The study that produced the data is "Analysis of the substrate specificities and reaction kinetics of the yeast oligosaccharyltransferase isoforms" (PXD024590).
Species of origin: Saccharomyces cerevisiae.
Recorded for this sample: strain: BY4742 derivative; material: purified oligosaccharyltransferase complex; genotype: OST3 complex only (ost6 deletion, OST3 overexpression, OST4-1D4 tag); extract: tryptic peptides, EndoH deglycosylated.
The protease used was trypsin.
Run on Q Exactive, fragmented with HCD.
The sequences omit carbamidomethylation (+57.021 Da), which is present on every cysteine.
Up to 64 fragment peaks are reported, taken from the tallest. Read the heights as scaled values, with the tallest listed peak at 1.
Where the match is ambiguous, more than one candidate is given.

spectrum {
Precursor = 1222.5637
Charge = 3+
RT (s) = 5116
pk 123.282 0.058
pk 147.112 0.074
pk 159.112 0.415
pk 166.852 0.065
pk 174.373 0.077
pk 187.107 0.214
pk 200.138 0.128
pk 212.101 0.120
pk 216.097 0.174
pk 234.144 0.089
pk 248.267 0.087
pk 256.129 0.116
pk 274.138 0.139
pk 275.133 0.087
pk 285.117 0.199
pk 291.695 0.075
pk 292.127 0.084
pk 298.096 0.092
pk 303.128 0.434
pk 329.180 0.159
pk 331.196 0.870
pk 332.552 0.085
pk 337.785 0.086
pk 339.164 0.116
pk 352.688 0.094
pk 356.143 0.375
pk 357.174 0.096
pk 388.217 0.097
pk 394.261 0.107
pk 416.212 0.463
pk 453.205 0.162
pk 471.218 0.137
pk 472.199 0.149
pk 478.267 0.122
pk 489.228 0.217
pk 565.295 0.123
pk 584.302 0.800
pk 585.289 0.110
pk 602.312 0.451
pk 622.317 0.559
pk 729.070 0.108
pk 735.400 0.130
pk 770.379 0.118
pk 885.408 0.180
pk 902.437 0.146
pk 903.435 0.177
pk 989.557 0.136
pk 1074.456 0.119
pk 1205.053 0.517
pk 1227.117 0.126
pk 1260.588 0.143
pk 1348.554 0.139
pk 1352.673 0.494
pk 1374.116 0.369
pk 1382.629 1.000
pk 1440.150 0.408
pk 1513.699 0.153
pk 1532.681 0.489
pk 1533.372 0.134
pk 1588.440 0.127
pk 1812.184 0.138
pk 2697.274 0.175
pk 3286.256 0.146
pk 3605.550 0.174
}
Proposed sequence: SVSTNIWNPEEPNFIQCHCPATGQYLGSFPSK
Match confidence: probable
Modified residues: only the fixed ones
Formula: C162H237N43O51S2
Bond coverage: 14 of 31
Protein's organism: Saccharomyces cerevisiae
Measured neutral mass: 3664.669 Da
Stretches of unproven order: S1-V2, T4-N5, W7-N8, P9-E11, P12-C19, P20-Y25
What each peak is:
147.112,y_1
234.144,y_2
331.196,y_3
478.267,y_4
565.295,y_5
622.317,y_6
735.400,y_7
1352.673,y_13
1205.053,y_21^2+
1382.629,y_24^2+
1532.681,y_26^2+
187.107,b_2
274.138,b_3
489.228,b_5
602.312,b_6
902.437,b_8
1374.116,y_24-NH3^2+
256.129,b_3-H2O
357.174,b_4-H2O
471.218,b_5-H2O
472.199,b_5-NH3
584.302,b_6-H2O
585.289,b_6-NH3
770.379,b_7-H2O
885.408,b_8-NH3
159.112,a_2
212.101,internal-NP
216.097,internal-TN
285.117,internal-STN-H2O
292.127,internal-QY
298.096,internal-CH
303.128,internal-STN
329.180,internal-TNI
356.143,internal-PEE
416.212,internal-STNI